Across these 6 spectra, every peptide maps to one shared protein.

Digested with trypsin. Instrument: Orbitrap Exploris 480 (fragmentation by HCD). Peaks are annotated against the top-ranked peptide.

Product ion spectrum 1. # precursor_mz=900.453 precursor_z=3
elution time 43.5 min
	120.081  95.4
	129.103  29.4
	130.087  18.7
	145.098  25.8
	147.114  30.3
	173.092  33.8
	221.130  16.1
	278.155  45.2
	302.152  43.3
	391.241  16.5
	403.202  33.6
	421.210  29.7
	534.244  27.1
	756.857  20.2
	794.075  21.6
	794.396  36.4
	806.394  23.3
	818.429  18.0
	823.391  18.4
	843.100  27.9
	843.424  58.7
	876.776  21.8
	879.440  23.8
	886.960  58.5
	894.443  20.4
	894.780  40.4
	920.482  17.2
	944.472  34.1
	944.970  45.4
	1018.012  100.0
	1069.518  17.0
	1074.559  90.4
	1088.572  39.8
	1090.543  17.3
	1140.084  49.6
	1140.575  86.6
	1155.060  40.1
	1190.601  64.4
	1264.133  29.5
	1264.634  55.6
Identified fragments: y1 = 147.11, y2 = 278.16, y3 = 391.24, y8 = 920.48, y10 = 1088.57, y14(2+) = 818.43, y15(2+) = 886.96, y16(2+) = 944.47, y17(2+) = 1018.01, y18(2+) = 1074.56, y19(2+) = 1140.08, y20(2+) = 1190.60, y21(2+) = 1264.13, y22(3+) = 876.78, b2 = 173.09, b4 = 421.21, b12(2+) = 756.86, b13(2+) = 806.39, b19(2+) = 1090.54, b20(2+) = 1155.06, y1-H2O = 129.10, y1-NH3 = 130.09, b3-H2O = 302.15, b4-H2O = 403.20, b5-H2O = 534.24, b7-H2O = 794.40, a2 = 145.10, precursor-H2O(3+) = 894.44, precursor-NH3(3+) = 894.78, immonium F = 120.08, y16(2+) isotope = 944.97, y21(2+) isotope = 1264.63
Rank 1: ATFTMIFDHYERVPASLAEEIMK (confidence 0.99)

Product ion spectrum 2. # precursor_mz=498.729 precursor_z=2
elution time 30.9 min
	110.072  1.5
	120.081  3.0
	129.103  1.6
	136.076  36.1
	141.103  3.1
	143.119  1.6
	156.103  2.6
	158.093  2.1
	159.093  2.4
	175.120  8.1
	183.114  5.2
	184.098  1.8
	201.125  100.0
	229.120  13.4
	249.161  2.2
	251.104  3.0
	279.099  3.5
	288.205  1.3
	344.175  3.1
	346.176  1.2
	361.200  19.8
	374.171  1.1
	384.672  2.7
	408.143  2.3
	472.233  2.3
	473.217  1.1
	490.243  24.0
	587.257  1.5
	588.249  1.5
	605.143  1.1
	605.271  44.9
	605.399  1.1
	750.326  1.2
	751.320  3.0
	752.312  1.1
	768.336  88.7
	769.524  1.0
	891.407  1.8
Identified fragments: y1 = 175.12, y2 = 361.20, y3 = 490.24, y4 = 605.27, y5 = 768.34, y5(2+) = 384.67, b2 = 229.12, y1-NH3 = 158.09, y2-NH3 = 344.18, y3-H2O = 472.23, y3-NH3 = 473.22, y4-H2O = 587.26, y4-NH3 = 588.25, y5-H2O = 750.33, b3-H2O = 374.17, a2 = 201.13, int(YD-CO) = 251.10, int(YD) = 279.10, int(YDE) = 408.14, immonium Y = 136.08, immonium W = 159.09
Rank 1: DLYDEWR (confidence 0.99)

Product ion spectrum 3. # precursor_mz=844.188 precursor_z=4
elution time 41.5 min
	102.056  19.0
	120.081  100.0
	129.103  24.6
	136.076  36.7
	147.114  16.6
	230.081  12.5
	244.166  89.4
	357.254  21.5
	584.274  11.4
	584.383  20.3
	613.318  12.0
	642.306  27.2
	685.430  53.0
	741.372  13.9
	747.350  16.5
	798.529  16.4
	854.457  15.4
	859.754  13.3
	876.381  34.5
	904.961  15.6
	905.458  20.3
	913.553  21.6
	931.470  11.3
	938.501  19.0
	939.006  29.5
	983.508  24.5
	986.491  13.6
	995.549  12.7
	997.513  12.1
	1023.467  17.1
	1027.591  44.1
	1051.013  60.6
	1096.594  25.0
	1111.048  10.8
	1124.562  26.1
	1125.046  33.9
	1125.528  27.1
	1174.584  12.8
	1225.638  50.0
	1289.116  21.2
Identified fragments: y1 = 147.11, y2 = 244.17, y3 = 357.25, y6 = 584.38, y7 = 685.43, y8 = 798.53, y9 = 913.55, y10 = 1027.59, b6 = 642.31, b7 = 741.37, b8 = 854.46, b9 = 983.51, b10 = 1096.59, b11 = 1225.64, b11(2+) = 613.32, b17(2+) = 904.96, b18(2+) = 986.49, b19(2+) = 1051.01, b20(2+) = 1124.56, y1-H2O = 129.10, int(ND) = 230.08, int(PKEDGG) = 584.27, immonium E = 102.06, immonium F = 120.08, immonium Y = 136.08, b17(2+) isotope = 905.46
Rank 1: GQYGHVVLEIEPKEDGGYEFVNDITGGIIPK (confidence 0.99)

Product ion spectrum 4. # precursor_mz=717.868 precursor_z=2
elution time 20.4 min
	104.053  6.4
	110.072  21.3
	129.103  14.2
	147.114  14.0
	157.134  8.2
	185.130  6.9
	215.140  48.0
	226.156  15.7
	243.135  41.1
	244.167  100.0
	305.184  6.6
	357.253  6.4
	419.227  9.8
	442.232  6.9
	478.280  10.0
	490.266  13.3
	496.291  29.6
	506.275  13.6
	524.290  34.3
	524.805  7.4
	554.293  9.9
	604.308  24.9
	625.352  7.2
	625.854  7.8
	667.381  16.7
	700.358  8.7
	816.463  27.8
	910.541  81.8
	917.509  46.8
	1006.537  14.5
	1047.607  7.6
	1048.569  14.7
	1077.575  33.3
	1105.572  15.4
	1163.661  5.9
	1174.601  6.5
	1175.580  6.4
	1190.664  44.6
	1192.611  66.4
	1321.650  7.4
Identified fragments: y1 = 147.11, y3 = 305.18, y4 = 419.23, y5 = 490.27, y6 = 604.31, y8 = 816.46, y9 = 917.51, y11 = 1105.57, y12 = 1192.61, y13 = 1321.65, b2 = 243.14, y1-H2O = 129.10, y12-H2O = 1174.60, y12-NH3 = 1175.58, a2 = 215.14, immonium M = 104.05
Rank 1: IESGMTVLNANTGK (confidence 0.99)

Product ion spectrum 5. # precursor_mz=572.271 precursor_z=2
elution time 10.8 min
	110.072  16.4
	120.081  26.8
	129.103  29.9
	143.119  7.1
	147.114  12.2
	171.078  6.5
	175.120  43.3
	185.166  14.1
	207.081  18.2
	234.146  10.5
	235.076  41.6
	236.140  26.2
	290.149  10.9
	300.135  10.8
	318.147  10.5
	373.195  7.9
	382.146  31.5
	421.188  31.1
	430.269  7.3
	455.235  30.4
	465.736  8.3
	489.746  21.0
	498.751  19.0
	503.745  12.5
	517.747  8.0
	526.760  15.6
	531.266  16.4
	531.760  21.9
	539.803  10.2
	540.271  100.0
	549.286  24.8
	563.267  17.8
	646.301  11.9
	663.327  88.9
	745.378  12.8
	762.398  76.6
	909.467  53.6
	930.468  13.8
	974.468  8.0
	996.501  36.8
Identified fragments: y1 = 175.12, y2 = 290.15, y3 = 421.19, y4 = 549.29, y5 = 663.33, y6 = 762.40, y7 = 909.47, y7(2+) = 455.24, y8 = 996.50, y8(2+) = 498.75, b2 = 235.08, b3 = 382.15, y5-NH3 = 646.30, y6-NH3 = 745.38, y8-H2O(2+) = 489.75, b2-CH4SO = 171.08, b3-CH4SO = 318.15, a2 = 207.08, precursor-CH4SO(2+) = 540.27, precursor-H2O(2+) = 563.27, immonium F = 120.08
Rank 1: M(+15.99)SFVNKMDR (confidence 0.99)

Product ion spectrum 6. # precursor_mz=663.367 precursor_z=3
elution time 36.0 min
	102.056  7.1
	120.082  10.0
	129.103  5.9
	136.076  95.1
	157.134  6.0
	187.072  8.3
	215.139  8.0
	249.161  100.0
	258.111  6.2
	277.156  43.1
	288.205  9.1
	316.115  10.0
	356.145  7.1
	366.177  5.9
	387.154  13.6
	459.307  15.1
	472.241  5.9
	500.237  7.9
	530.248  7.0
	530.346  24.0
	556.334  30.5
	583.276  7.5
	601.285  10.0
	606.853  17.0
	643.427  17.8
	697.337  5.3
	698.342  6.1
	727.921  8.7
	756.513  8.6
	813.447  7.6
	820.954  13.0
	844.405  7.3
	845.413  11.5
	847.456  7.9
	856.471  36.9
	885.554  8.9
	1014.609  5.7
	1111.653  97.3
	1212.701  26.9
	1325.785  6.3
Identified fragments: y4 = 459.31, y5 = 530.35, y6 = 643.43, y7 = 756.51, y8 = 885.55, y9 = 1014.61, y10 = 1111.65, y10(2+) = 556.33, y11 = 1212.70, y11(2+) = 606.85, y12 = 1325.79, y13(2+) = 727.92, y15(2+) = 820.95, y16(2+) = 856.47, b2 = 277.16, y1-H2O = 129.10, y16-H2O(2+) = 847.46, a2 = 249.16, int(GE) = 187.07, int(LT) = 215.14, int(AGE) = 258.11, int(GEE) = 316.12, int(PEE) = 356.15, int(AGEE) = 387.15, immonium E = 102.06, immonium Y = 136.08
Rank 1: YLAGEELTPEELIAGVRK (confidence 0.99)

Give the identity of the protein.
Elongation factor G (fusA, A0A4P6HNU5, Solidesulfovibrio carbinolicus).

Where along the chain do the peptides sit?
MSFVNKMDR (131-139), DLYDEWR (206-212), YLAGEELTPEELIAGVRK (230-247), IESGMTVLNANTGK (336-349), GQYGHVVLEIEPKEDGGYEFVNDITGGIIPK (505-535), ATFTMIFDHYERVPASLAEEIMK (666-688).

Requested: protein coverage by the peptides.
Covered residues: 102/690 (15%).